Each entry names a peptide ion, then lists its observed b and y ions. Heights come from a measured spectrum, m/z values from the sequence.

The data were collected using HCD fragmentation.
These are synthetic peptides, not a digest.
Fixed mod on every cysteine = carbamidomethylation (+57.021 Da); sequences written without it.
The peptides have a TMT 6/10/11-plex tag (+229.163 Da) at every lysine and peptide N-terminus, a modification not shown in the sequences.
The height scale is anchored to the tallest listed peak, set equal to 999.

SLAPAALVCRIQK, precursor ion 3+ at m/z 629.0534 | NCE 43
317.202|669 = b1;
376.276|500 = y1;
387.263|80 = y4++;
430.286|739 = b2;
467.279|20 = y5++;
501.323|999 = b3;
504.334|350 = y2;
573.355|30 = y7++;
598.376|40 = b4;
608.873|40 = y8++;
617.418|270 = y3;
634.871|80 = b10++;
644.392|30 = y9++;
669.413|390 = b5;
692.918|370 = y10++;
728.437|180 = y11++;
740.450|559 = b6;
755.442|30 = b12++;
784.979|30 = y12++;
853.534|170 = b7;
933.550|60 = y5;
952.603|40 = b8;
1032.619|60 = y6;
1145.703|40 = y7;
1216.740|30 = y8;
1287.777|40 = y9;
1384.830|170 = y10;
1455.867|20 = y11

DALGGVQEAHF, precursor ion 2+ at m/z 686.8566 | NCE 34
166.086|10 = y1;
303.145|999 = y2;
345.197|220 = b1;
374.182|180 = y3;
416.234|210 = b2;
503.225|50 = y4;
529.318|260 = b3;
586.340|160 = b4;
604.317|180 = b10++;
631.283|30 = y5;
643.361|689 = b5;
742.430|609 = b6;
787.373|10 = y7;
844.395|30 = y8;
870.488|330 = b7;
999.531|569 = b8;
1028.516|20 = y10;
1070.568|500 = b9

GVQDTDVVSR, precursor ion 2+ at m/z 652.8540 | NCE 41
175.119|480 = y1;
262.151|110 = y2;
287.192|240 = b1;
361.219|80 = y3;
386.260|230 = b2;
460.288|759 = y4;
514.319|190 = b3;
575.315|50 = y5;
629.346|380 = b4;
676.362|380 = y6;
730.393|60 = b5;
791.389|70 = y7;
845.420|999 = b6;
919.448|60 = y8;
944.489|180 = b7;
1018.516|30 = y9;
1043.557|40 = b8

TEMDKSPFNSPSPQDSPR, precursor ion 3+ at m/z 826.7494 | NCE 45
175.119|789 = y1;
272.172|300 = y2;
331.218|290 = b1;
359.204|999 = y3;
460.260|410 = b2;
474.231|80 = y4;
532.297|120 = b5++;
575.813|180 = b6++;
591.301|140 = b3;
602.289|30 = y5;
697.873|60 = b8++;
699.342|180 = y6;
706.328|629 = b4;
754.895|80 = b9++;
786.374|40 = y7;
798.411|40 = b10++;
883.427|190 = y8;
970.459|110 = y9;
1063.586|40 = b5;
1084.502|60 = y10;
1328.623|60 = y12

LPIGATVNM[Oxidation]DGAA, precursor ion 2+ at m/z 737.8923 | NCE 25
161.092|30 = y2;
333.140|70 = y4;
343.254|529 = b1;
480.176|80 = y5;
553.391|629 = b3;
594.219|310 = y6;
610.413|70 = b4;
681.450|619 = b5;
782.497|500 = b6;
794.335|70 = y8;
881.566|999 = b7;
922.393|40 = y10;
995.609|370 = b8;
1132.530|60 = y12;
1142.644|130 = b9;
1257.671|40 = b10